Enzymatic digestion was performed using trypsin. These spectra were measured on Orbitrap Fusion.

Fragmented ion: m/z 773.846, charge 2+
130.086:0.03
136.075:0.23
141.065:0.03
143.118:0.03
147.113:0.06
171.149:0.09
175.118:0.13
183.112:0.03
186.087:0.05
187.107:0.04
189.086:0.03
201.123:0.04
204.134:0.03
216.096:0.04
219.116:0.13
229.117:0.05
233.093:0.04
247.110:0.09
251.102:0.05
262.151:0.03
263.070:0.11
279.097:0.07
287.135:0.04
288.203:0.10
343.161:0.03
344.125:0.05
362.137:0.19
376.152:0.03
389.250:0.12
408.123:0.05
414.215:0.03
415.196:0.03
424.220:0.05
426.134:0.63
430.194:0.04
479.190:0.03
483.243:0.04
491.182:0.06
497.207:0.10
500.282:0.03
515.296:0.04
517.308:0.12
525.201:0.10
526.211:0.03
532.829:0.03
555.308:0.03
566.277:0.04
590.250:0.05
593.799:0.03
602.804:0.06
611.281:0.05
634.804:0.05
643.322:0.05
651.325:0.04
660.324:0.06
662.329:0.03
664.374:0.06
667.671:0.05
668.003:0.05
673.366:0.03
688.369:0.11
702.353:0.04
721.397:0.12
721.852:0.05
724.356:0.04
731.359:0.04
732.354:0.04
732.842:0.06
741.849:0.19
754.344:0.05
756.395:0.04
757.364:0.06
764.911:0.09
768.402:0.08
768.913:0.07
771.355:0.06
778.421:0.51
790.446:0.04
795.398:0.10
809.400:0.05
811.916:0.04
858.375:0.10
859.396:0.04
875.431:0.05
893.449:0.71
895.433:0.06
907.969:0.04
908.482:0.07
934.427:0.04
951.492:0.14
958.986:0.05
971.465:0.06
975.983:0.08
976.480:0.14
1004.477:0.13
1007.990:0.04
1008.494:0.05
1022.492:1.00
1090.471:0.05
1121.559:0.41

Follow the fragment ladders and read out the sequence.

The precursor's neutral mass is 1545.677 Da, given m/z 773.846 and charge 2+.

With water plus a proton (19.018) as the starting point, the y ladder from the C-terminus reads:
y1 175.118: +156.100 = R
y2 288.203: +113.085 = L/I
y3 389.250: +101.047 = T
y4 517.308: +128.058 = Q
y5 664.374: +147.066 = F
y6 721.397: +57.023 = G
y7 778.421: +57.024 = G
y8 893.449: +115.028 = D
y9 1022.492: +129.043 = E
y10 1121.559: +99.067 = V
Step from the last y ion to MH+: 425.13 = a stretch that the mass alone does not identify

b series, N-terminal residue first, counted from a proton (1.007):
b2 279.097: +278.090 = possibly D + Y, or F + M, or M + M(+15.99)
b3 426.134: +147.037 = M(+15.99)
b4 525.201: +99.067 = V

Combined: {278.090}M[Oxidation]VEDGGFQTLR. These steps give only the mass of each gap. Read L as L or I.

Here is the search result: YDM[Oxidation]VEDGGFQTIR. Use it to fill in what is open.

278.090 = YD (calculated 278.090)
Its calculated mass is 1545.677 Da, and the precursor gives 1545.677.

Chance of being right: 0.99
Peaks accounted for:
136.075,imm. Y
175.118,y1
201.123,int(VE-CO)
219.116,int(M[Oxidation]V-CO)
229.117,int(VE)
247.110,int(M[Oxidation]V)
251.102,a2
263.070,int(DM[Oxidation])
279.097,b2
288.203,y2
362.137,b3-CH4SO
376.152,int(M[Oxidation]VE)
389.250,y3
408.123,b3-H2O
426.134,b3
491.182,int(DM[Oxidation]VE)
497.207,a4
500.282,y4-NH3
517.308,y4
525.201,b4
590.250,b5-CH4SO
602.804,y11-CH4SO++
634.804,y11++
664.374,y5
721.397,y6
741.849,p-CH4SO++
778.421,y7
875.431,y8-H2O
893.449,y8
1004.477,y9-H2O
1022.492,y9
1121.559,y10